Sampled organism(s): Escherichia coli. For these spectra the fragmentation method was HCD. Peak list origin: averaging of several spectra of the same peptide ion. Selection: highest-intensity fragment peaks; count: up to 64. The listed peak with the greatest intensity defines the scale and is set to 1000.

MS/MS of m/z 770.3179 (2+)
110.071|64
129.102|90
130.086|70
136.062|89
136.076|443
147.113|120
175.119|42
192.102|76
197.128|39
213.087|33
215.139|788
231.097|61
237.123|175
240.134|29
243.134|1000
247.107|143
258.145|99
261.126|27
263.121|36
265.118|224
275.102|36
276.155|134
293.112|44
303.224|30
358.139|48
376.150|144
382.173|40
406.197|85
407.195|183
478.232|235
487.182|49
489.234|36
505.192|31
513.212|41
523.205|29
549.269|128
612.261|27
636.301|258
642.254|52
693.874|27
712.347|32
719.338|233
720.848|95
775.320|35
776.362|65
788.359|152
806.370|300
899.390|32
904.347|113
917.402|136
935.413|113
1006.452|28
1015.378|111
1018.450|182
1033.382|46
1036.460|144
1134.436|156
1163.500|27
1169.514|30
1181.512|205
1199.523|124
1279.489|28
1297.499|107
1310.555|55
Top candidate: IEYTEST[Phospho]SAAMEK 65% / IEYTES[Phospho]TSAAMEK 20% / IEYTESTS[Phospho]AAMEK 10%
The doubt is over which residue is modified.
Source protein: Bifunctional chorismate mutase/prephenate dehydratase (pheA, P0A9J8); Protein positions: 228-240; Taxon: Escherichia coli
Fragment ions, assuming the first: b2 at 243.134, a2 at 215.139, Y immonium at 136.076, y4 at 478.232, y7-H3PO4 at 719.338, int. YT at 265.118, y3 at 407.195, int. YT-CO at 237.123, y10 at 1134.436, y10-H3PO4 at 1036.460, int. YT-H2O at 247.107, y2 at 276.155, y5 at 549.269, y11-H3PO4 at 1199.523, y1 at 147.113, y9-H3PO4 at 935.413, y9-H2O at 1015.378, y11 at 1297.499, y2-H2O at 258.145, y1-H2O at 129.102, b3 at 406.197, y1-NH3 at 130.086, int. TE at 231.097, y9 at 1033.382, int. EY at 293.112, int. EY-H2O at 275.102, b4-H2O at 489.234, int. TE-H2O at 213.087, int. EYTE at 523.205, y11-H2O at 1279.489